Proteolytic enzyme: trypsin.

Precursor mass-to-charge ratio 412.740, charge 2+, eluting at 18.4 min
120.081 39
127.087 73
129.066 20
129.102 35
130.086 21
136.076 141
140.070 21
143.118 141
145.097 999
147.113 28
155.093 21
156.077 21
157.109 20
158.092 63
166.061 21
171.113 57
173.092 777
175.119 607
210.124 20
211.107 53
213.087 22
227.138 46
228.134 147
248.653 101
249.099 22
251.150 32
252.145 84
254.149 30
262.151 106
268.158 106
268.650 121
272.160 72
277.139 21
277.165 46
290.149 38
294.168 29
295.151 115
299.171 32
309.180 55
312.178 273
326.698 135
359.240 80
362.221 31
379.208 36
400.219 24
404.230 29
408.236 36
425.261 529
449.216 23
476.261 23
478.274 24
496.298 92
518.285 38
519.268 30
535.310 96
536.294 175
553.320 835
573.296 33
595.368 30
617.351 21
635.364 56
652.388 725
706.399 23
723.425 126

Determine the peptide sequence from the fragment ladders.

The 2+ precursor ion, m/z 412.740, has neutral mass 823.465 Da.

Take water plus a proton (19.018) as the start and read the y series from the C-terminus:
y1 175.119: +156.101 = R
y2 312.178: +137.059 = H
y3 425.261: +113.083 = L/I
y4 553.320: +128.059 = Q
y5 652.388: +99.068 = V
y6 723.425: +71.037 = A
Gap from the last y ion to MH+: 101.05 = T

Stepping through the b ions from the N-terminus, beginning from a proton (1.007):
b2 173.092: +172.085 = a gap consistent with A + T
b3 272.160: +99.068 = V
b4 400.219: +128.059 = Q
MH+ less water exceeds the last b ion by 406.24, corresponding to a gap, not read here

Peptide matched to the spectrum: TAVQIHR, computed mass 823.466 Da. Note that the steps do not separate L from I.

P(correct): 99%
Fragment annotation: 143.118 [int. AV-CO], 145.097 [a2], 157.109 [y1-H2O], 158.092 [y1-NH3], 171.113 [int. AV], 173.092 [b2], 175.119 [y1], 228.134 [int. VQ], 251.150 [int. IH], 254.149 [b3-H2O], 268.650 [y4-NH3++], 272.160 [b3], 277.165 [y4++], 294.168 [y2-H2O], 295.151 [y2-NH3], 299.171 [int. AVQ], 312.178 [y2], 326.698 [y5++], 379.208 [int. QIH], 400.219 [b4], 404.230 [parent-NH3++], 408.236 [y3-NH3], 425.261 [y3], 478.274 [int. VQIH], 535.310 [y4-H2O], 536.294 [y4-NH3], 553.320 [y4], 635.364 [y5-NH3], 652.388 [y5], 706.399 [y6-NH3], 723.425 [y6]